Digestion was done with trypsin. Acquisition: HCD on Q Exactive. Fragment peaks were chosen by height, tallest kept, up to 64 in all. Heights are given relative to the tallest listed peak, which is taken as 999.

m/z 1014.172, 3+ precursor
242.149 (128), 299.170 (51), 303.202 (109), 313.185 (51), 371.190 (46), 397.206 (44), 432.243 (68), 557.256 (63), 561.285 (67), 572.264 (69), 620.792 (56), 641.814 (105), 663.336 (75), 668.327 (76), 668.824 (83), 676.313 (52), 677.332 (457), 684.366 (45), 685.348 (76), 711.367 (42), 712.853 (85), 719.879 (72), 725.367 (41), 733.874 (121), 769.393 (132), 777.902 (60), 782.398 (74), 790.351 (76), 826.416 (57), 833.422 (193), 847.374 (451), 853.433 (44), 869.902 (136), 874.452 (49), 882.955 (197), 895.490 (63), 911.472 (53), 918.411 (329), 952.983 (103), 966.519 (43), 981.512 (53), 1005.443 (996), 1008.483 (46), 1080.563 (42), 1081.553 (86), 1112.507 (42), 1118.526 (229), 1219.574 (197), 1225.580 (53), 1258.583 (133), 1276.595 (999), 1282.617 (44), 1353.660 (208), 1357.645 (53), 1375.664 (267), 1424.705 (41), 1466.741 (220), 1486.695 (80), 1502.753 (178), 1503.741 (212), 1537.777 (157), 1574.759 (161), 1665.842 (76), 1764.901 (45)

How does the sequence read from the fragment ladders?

In neutral form, the 3+ precursor at m/z 1014.172 has a mass of 3039.494 Da.

The y ions, taken from the C-terminus, build up from water plus a proton (19.018):
y(n) 303.202: +284.184 = a mass that would fit K + R
y(n) 432.243: +129.041 = E
y(n) 561.285: +129.042 = E
y(n) 676.313: +115.028 = D
y(n) 790.351: +114.038 = N
y(n) 847.374: +57.023 = G
y(n) 918.411: +71.037 = A
y(n) 1005.443: +87.032 = S
y(n) 1118.526: +113.083 = L/I
y(n) 1219.574: +101.048 = T
y(n) 1276.595: +57.021 = G
y(n) 1375.664: +99.069 = V
y(n) 1574.759: +199.095 = a mass that would fit A + Q
From the last y ion up to MH+: 1465.74 = unidentified residues

b series from the N-terminal end, starting value H+ (1.007):
b2 242.149: +241.142 = a mass that would fit L/I + Q
b3 371.190: +129.041 = E
b(n) 557.256: +186.066 = a mass that would fit W, or A + D, or E + G
b(n) 685.348: +128.092 = K
b(n) 782.398: +97.050 = P
b(n) 895.490: +113.092 = L/I
b(n) 966.519: +71.029 = A
b(n) 1081.553: +115.034 = D
b(n) 1282.617: +201.064 = a mass that would fit N + S
b(n) 1353.660: +71.043 = A
b(n) 1466.741: +113.081 = L/I
b(n) 1537.777: +71.036 = A
b(n) 1665.842: +128.065 = Q
b(n) 1764.901: +99.059 = V

Putting the steps together: (241.142 Da)E(186.066 Da)KPLAD(201.064 Da)ALAQVGTLSAGNDEE(284.184 Da). This is not a full sequence. Each L may be isoleucine.

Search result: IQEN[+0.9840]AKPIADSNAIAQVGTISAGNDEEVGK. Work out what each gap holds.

IQ accounts for the 241.142 gap (calc. 241.143).
N[+0.9840]A accounts for the 186.066 gap (calc. 186.064).
SN accounts for the 201.064 gap (calc. 201.075).
VGK accounts for the 284.184 gap (calc. 284.185).
The whole peptide comes to 3039.500 Da, against 3039.494 measured.

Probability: 95%
Annotated peaks:
242.149 b2
299.170 internal-NAI
303.202 y3
313.185 internal-IAQ
371.190 b3
397.206 internal-PIAD
432.243 y4
557.256 b5
561.285 y5
641.814 b12^2
668.327 b6-NH3
668.824 b13-NH3^2
676.313 y6
677.332 b13^2
685.348 b6
725.367 b14-NH3^2
733.874 b14^2
769.393 b15^2
782.398 b7
790.351 y7
833.422 b16^2
847.374 y8
882.955 b17^2
895.490 b8
911.472 b18^2
918.411 y9
952.983 b19-H2O^2
966.519 b9
1005.443 y10
1081.553 b10
1118.526 y11
1219.574 y12
1258.583 y13-H2O
1276.595 y13
1282.617 b12
1353.660 b13
1357.645 y14-H2O
1375.664 y14
1466.741 b14
1486.695 y15-NH3
1537.777 b15
1574.759 y16
1665.842 b16
1764.901 b17